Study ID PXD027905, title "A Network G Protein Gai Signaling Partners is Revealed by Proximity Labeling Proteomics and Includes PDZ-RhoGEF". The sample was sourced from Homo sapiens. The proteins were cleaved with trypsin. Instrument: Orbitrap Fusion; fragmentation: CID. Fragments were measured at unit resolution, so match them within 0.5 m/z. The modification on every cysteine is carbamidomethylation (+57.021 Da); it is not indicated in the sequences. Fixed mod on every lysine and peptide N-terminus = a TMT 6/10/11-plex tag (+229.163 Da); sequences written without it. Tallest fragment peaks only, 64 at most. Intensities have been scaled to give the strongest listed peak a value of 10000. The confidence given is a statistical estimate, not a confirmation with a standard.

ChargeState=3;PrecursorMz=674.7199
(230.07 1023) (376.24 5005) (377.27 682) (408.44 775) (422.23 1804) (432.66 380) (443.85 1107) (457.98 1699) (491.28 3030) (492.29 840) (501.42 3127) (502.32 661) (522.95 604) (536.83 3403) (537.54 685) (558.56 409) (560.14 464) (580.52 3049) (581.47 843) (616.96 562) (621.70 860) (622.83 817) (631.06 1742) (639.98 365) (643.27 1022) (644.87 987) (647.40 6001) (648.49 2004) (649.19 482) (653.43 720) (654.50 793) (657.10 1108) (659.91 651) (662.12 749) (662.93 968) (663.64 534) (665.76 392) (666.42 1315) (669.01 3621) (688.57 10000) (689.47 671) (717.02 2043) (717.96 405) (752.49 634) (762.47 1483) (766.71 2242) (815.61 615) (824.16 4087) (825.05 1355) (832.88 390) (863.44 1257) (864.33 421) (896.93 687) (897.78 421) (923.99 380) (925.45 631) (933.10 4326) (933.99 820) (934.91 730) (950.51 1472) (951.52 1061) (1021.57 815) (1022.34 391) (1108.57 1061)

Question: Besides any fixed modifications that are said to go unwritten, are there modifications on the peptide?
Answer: None to report.

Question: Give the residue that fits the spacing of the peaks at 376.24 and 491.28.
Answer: The separation is 115.04, consistent with aspartate (D) at residue mass 115.03.

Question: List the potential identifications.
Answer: KQQASASTDGVDK 99%

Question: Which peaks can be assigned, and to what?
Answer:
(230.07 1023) [unknown] (376.24 5005) [y1] (377.27 682) [y1 isotope] (408.44 775) [unknown] (422.23 1804) [b3++] (432.66 380) [unknown] (443.85 1107) [unknown] (457.98 1699) [b4++] (491.28 3030) [y2] (492.29 840) [y2 isotope] (501.42 3127) [b5++] (502.32 661) [unknown] (522.95 604) [unknown] (536.83 3403) [b6++] (537.54 685) [unknown] (558.56 409) [unknown] (560.14 464) [unknown] (580.52 3049) [b7++] (581.47 843) [unknown] (616.96 562) [unknown] (621.70 860) [unknown] (622.83 817) [unknown] (631.06 1742) [b8++] (639.98 365) [unknown] (643.27 1022) [unknown] (644.87 987) [unknown] (647.40 6001) [y4] (648.49 2004) [y4 isotope] (649.19 482) [unknown] (653.43 720) [unknown] (654.50 793) [y11++] (657.10 1108) [unknown] (659.91 651) [unknown] (662.12 749) [unknown] (662.93 968) [unknown] (663.64 534) [unknown] (665.76 392) [unknown] (666.42 1315) [unknown] (669.01 3621) [parent-H2O+++] (688.57 10000) [b9++] (689.47 671) [unknown] (717.02 2043) [b10++] (717.96 405) [unknown] (752.49 634) [unknown] (762.47 1483) [y5] (766.71 2242) [b11++] (815.61 615) [unknown] (824.16 4087) [b12++] (825.05 1355) [unknown] (832.88 390) [unknown] (863.44 1257) [y6] (864.33 421) [y6 isotope] (896.93 687) [unknown] (897.78 421) [unknown] (923.99 380) [unknown] (925.45 631) [unknown] (933.10 4326) [unknown] (933.99 820) [unknown] (934.91 730) [unknown] (950.51 1472) [y7] (951.52 1061) [y7 isotope] (1021.57 815) [y8] (1022.34 391) [unknown] (1108.57 1061) [y9]

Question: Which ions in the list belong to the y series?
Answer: y1, y2, y4, y5, y6, y7, y8, y9 and y11.

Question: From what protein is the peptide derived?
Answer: Transcriptional regulator ATRX (ATRX, P46100), residues 911 to 923.

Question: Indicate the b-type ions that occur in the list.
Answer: b3, b4, b5, b6, b7, b8, b9, b10, b11 and b12.